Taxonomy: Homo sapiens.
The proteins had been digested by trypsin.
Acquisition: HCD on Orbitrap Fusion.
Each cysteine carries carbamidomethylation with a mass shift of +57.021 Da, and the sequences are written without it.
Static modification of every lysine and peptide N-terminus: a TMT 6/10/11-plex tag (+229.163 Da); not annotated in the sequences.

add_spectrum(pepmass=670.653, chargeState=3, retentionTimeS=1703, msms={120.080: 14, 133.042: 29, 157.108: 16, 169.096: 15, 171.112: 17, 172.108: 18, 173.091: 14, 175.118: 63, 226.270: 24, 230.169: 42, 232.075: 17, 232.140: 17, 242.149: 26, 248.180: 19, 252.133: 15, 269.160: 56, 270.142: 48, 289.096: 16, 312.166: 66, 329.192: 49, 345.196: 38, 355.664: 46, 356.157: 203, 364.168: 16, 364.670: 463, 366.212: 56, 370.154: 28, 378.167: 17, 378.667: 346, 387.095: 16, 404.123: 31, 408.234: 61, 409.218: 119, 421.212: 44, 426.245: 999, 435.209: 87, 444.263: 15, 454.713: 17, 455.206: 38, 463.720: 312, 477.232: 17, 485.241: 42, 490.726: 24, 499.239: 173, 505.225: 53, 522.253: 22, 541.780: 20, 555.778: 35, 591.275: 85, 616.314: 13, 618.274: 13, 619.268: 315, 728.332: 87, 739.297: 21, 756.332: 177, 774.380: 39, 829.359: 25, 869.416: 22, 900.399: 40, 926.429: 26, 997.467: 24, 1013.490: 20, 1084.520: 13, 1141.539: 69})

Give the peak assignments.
{"426.25": "y4+", "378.67": "b4++", "619.27": "b3+", "463.72": "b6++", "756.33": "b4+", "499.24": "b7++", "409.22": "y4-NH3+", "728.33": "a4+", "435.21": "b5++", "591.28": "a3+", "1141.54": "y11+", "312.17": "y3-NH3+", "175.12": "y1+", "408.23": "y4-H2O+", "505.23": "b2+", "329.19": "y3+", "230.17": "intact tag", "900.40": "y8+", "455.21": "b6-NH3++", "345.20": "b1+", "555.78": "b8++", "404.12": "int CQD", "133.04": "Imm-C(cam)", "370.15": "b4-NH3++", "926.43": "b6+", "242.15": "int LGA", "829.36": "y7+", "997.47": "b7+", "490.73": "b7-NH3++", "869.42": "b5+", "739.30": "b4-NH3+", "232.14": "y2+", "232.08": "int AC", "477.23": "a2+", "454.71": "b6-H2O++", "171.11": "int LG", "289.10": "int CQ", "157.11": "y1-H2O+", "252.13": "int PPG", "1084.52": "y10+"}

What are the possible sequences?
DCNHLGALACQDPPGR (confident)

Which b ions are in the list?
b1, b2, b3, b4, b5, b6, b7 and b8.

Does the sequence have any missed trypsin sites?
No, none.

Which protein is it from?
Microtubule cross-linking factor 2 (MTCL2, O94964), residues 1221 to 1236.

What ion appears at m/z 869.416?
The peak at m/z 869.416 belongs to b5+, i.e. the first 5 residues (DCNHL), charge 1+.